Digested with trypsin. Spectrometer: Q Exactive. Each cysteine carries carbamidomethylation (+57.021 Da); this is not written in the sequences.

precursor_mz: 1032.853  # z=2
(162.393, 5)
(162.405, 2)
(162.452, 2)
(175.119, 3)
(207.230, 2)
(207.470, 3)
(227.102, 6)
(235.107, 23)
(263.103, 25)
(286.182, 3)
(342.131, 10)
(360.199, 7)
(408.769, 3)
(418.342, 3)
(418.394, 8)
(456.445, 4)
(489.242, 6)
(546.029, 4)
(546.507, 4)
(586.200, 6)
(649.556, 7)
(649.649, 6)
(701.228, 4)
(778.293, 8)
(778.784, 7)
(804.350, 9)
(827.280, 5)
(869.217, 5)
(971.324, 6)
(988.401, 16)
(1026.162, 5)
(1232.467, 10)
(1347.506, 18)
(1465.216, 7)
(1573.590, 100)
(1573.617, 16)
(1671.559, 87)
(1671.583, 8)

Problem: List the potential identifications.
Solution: DFMPEDEDDS(ph)GEEEGQR (99%)

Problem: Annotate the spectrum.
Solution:
| m/z | ion |
|---|---|
| 175.119 | y1 |
| 227.102 | PE internal |
| 235.107 | a2 |
| 263.103 | b2 |
| 342.131 | PED internal |
| 360.199 | y3 |
| 489.242 | y4 |
| 586.200 | PEDED internal |
| 701.228 | PEDEDD internal |
| 804.350 | y7 |
| 827.280 | y14-H2O++ |
| 988.401 | y9-H3PO4 |
| 1232.467 | y11-H3PO4 |
| 1573.590 | y14-H3PO4 |
| 1671.559 | y14 |